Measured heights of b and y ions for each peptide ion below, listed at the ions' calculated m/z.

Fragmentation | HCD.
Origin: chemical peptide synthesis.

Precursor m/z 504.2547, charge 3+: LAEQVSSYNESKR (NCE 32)
[
* 970.4589,100% y8
* 485.7331,84% y8^2
* 185.1284,57% b2
* 535.2673,47% y9^2
* 633.3315,43% y5
* 699.3364,43% y12^2
* 883.4268,39% y7
* 1069.5272,36% y9
* 663.8179,34% y11^2
* 442.2170,30% y7^2
* 796.3948,30% y6
* 599.2966,19% y10^2
* 390.2459,18% y3
* 519.2885,16% y4
* 175.1190,15% y1
* 398.7010,14% y6^2
* 314.1711,9% b3
* 303.2139,4% y2
* 1197.5858,4% y10
* 317.1694,3% y5^2
* 541.2980,3% b5
* 668.8226,1% b12^2
]

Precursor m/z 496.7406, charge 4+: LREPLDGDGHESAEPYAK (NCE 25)
[
* 688.2917,100% y13^2
* 496.2878,52% b4
* 630.7782,41% y12^2
* 478.2660,19% y4
* 248.6475,17% b4^2
* 399.2350,14% b3
* 609.3719,10% b5
* 362.7030,9% b6^2
* 239.6366,7% y4^2
* 544.7540,6% y10^2
* 602.2675,5% y11^2
* 305.1896,4% b5^2
* 744.8337,4% y14^2
* 894.4203,4% y8
* 218.1499,3% y2
* 270.1924,3% b2
* 459.1969,3% y13^3
* 624.2904,3% y17^3
* 753.8446,3% b14^2
* 765.3777,3% y7
* 147.1128,2% y1
* 381.2133,2% y3
* 516.2433,2% y9^2
* 607.3086,2% y5
* 653.8047,2% b12^2
* 724.3988,2% b6
* 545.7675,1% b10^2
* 678.3457,1% y6
]

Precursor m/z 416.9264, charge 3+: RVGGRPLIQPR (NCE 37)
[
* 723.4512,100% y6
* 513.3143,96% y4
* 546.8354,78% y10^2
* 263.6641,64% b5^2
* 368.7325,62% b7^2
* 175.1190,60% y1
* 370.2197,58% b4
* 272.1717,51% y2
* 497.3012,50% y9^2
* 400.2303,41% y3
* 425.2745,41% b8^2
* 626.3984,39% y5
* 489.3038,34% b9^2
* 362.2292,12% y6^2
* 256.1768,11% b2
* 313.1983,11% b3
* 537.8302,10% b10^2
* 312.1904,5% b6^2
* 468.7905,3% y8^2
* 526.3209,3% b5
* 936.5737,3% y8
* 736.4576,2% b7
* 849.5417,1% b8
]

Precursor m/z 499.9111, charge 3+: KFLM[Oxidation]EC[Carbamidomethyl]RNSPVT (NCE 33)
[
* 120.0655,100% y1
* 591.7734,88% b9^2
* 640.2997,17% b10^2
* 548.2573,15% b8^2
* 689.8339,14% b11^2
* 276.1707,6% b2
* 389.2547,5% b3
* 219.1339,2% y2
* 268.6487,2% b4^2
* 491.2359,2% b7^2
* 665.3327,2% b5
* 316.1867,1% y3
* 536.2901,1% b4
]

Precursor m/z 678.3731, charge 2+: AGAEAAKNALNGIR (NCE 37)
[
* 757.4315,100% y7
* 885.5265,78% y8
* 956.5636,72% y9
* 1027.6007,54% y10
* 643.3886,43% y6
* 200.1030,33% b3
* 329.1456,27% b4
* 175.1190,21% y1
* 129.0659,20% b2
* 572.3515,20% y5
* 400.1827,17% b5
* 459.2674,17% y4
* 1156.6433,11% y11
* 443.2669,10% y8^2
* 642.8546,10% y13^2
* 514.3040,9% y10^2
* 345.2245,8% y3
* 614.3439,8% y12^2
* 471.2198,6% b6
* 478.7854,5% y9^2
* 578.8253,5% y11^2
* 288.2030,2% y2
* 713.3577,2% b8
* 784.3948,2% b9
]

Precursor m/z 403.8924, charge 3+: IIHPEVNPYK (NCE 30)
[
* 846.4356,100% y7
* 407.2289,53% y3
* 364.2343,46% b3
* 590.3297,29% b5
* 147.1128,24% y1
* 310.1761,20% y2
* 492.2509,19% y8^2
* 423.7214,14% y7^2
* 521.2719,14% y4
* 689.3981,14% b6
* 620.3402,11% y5
* 204.1181,10% y3^2
* 803.4410,8% b7
* 749.3828,7% y6
* 295.6685,5% b5^2
* 548.7929,5% y9^2
* 227.1754,1% b2
* 402.2242,1% b7^2
* 461.2871,1% b4
]

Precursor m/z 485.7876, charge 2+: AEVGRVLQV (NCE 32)
[
* 770.4883,100% y7
* 201.0870,65% b2
* 671.4199,61% y6
* 725.4304,35% b7
* 853.4890,19% b8
* 612.3464,14% b6
* 118.0863,12% y1
* 513.2780,11% b5
* 246.1448,7% y2
* 899.5309,4% y8
* 300.1554,2% b3
* 614.3984,2% y5
* 306.6768,1% b6^2
* 359.2289,1% y3
]

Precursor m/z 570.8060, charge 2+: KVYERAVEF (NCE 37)
[
* 913.4414,100% y7
* 1012.5098,54% y8
* 750.3781,11% y6
* 166.0863,10% y1
* 621.3355,8% y5
* 228.1707,5% b2
* 846.4832,4% b7
* 975.5258,4% b8
* 374.2110,2% b6^2
* 423.7452,2% b7^2
* 488.2665,2% b8^2
* 676.3777,2% b5
* 747.4148,2% b6
* 295.1288,1% y2
]

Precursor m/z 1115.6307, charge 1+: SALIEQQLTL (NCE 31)
[
* 272.1605,100% b3
* 770.4043,46% b7
* 385.2445,43% b4
* 514.2871,31% b5
* 642.3457,22% b6
* 883.4883,16% b8
* 233.1496,11% y2
* 159.0764,9% b2
* 474.2922,5% y4
]

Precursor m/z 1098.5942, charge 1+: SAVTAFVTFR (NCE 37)
[
* 175.1190,100% y1
* 430.2296,55% b5
* 359.1925,52% b4
* 258.1448,44% b3
* 577.2980,39% b6
* 159.0764,25% b2
* 322.1874,24% y2
* 423.2350,14% y3
* 522.3035,14% y4
* 740.4090,14% y6
]

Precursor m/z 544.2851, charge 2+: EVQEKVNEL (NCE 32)
[
* 132.1019,100% y1
* 859.4520,90% y7
* 731.3934,87% y6
* 602.3508,67% y5
* 229.1183,53% b2
* 713.3828,40% b6
* 827.4258,37% b7
* 375.1874,27% y3
* 956.4683,20% b8
* 357.1768,17% b3
* 261.1445,13% y2
* 614.3144,10% b5
]

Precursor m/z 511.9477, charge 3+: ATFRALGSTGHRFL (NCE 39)
[
* 629.3518,100% y5
* 572.3303,52% y4
* 681.3755,44% y12^2
* 286.6688,43% y4^2
* 717.4042,43% b7
* 476.2616,42% b4
* 731.8993,40% y13^2
* 435.2714,39% y3
* 730.3995,35% y6
* 547.2987,33% b5
* 874.4530,30% y8
* 315.1795,28% y5^2
* 173.0921,20% b2
* 804.4363,18% b8
* 660.3828,15% b6
* 817.4315,14% y7
* 365.7034,13% y6^2
* 607.8412,9% y11^2
* 132.1019,8% y1
* 1058.5741,8% y10
* 238.6344,7% b4^2
* 279.1703,6% y2
* 409.2194,6% y7^2
* 628.3364,5% b12^2
* 962.5054,5% b10
* 987.5370,5% y9
* 437.7301,4% y8^2
* 274.1530,3% b5^2
* 905.4839,3% b9
* 494.2722,2% y9^2
* 529.7907,2% y10^2
* 330.6950,1% b6^2
* 701.8705,1% b13^2
]

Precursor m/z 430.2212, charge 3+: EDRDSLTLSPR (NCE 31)
[
* 359.2037,100% y3
* 472.2878,93% y4
* 573.3355,88% y5
* 603.2369,61% b5
* 272.1717,37% y2
* 716.3210,34% b6
* 175.1190,24% y1
* 516.2049,12% b4
* 817.3687,12% b7
* 401.1779,4% b3
* 136.5895,2% y2^2
* 180.1055,2% y3^2
* 236.6475,2% y4^2
* 409.1880,2% b7^2
* 580.3069,2% y10^2
* 930.4527,2% b8
* 522.7935,1% y9^2
* 686.4196,1% y6
]

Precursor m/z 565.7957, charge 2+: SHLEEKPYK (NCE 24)
[
* 906.4931,100% y7
* 225.0982,99% b2
* 793.4091,39% y6
* 338.1823,33% b3
* 522.2797,24% y8^2
* 407.2289,21% y3
* 596.2675,14% b5
* 535.3239,13% y4
* 724.3624,13% b6
* 467.2249,12% b4
* 664.3665,12% y5
* 984.4785,10% b8
* 147.1128,8% y1
* 492.7429,8% b8^2
* 310.1761,3% y2
* 821.4152,1% b7
]